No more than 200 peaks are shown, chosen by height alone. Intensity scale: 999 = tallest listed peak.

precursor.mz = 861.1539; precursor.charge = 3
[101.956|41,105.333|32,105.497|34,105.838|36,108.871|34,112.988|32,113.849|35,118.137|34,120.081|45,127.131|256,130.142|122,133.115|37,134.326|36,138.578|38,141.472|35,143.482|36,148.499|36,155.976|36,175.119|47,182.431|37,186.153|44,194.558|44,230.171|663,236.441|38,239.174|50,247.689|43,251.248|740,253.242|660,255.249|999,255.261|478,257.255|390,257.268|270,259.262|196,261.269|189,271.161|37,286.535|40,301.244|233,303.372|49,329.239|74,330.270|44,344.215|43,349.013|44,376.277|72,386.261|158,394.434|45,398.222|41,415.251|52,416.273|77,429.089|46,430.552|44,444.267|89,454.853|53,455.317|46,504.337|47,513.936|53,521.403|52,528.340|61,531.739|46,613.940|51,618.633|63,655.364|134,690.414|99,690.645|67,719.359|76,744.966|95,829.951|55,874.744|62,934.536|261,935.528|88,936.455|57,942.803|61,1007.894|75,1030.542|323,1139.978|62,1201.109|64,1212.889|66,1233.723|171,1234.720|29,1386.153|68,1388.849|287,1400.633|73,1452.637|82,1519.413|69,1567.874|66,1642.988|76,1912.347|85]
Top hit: [TMT6plex]-VDM[Oxidation]GALFDVPK[TMT6plex]PFWQK[TMT6plex]
Reliability: secure
Modified residues: a TMT 6/10/11-plex tag on the N-terminus, oxidation on M3, a TMT 6/10/11-plex tag on K11 and a TMT 6/10/11-plex tag on K16; Calculated monoisotopic mass: 2580.4383 Da; Cleavages seen: 8 of 15; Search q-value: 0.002; Stretches of unproven order: M3-A5, L6-V9, P10-K11, P12-F13
Identified fragments: 376.28: y(1) +K[TMT6plex], 504.34: y(2) +Q, 690.41: y(3) +W, 934.54: y(5) +PF, 1388.85: y(7) +PK[TMT6plex], 329.24: b(1) +[TMT6plex]-V, 444.27: b(2) +D, 719.36: b(5) +M[Oxidation]GA, 655.36: b(5)-CH4SO, 1030.54: b(8)-CH4SO, 301.24: a(1), 416.27: a(2), 120.08: Imm-F, 230.17: intact tag, 127.13: reporter, 130.14: reporter

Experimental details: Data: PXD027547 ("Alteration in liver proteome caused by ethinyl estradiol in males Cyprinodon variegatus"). Origin (species): Cyprinodon variegatus. Recorded for this sample: run type: fraction series; material: liver; sex: male; TMT mix: 5 ethinyl estradiol 100 ng/L pools and 5 solvent control (DMSO) pools; time: 7 days exposure. The enzyme used for digestion was trypsin. Run on LTQ Orbitrap Elite.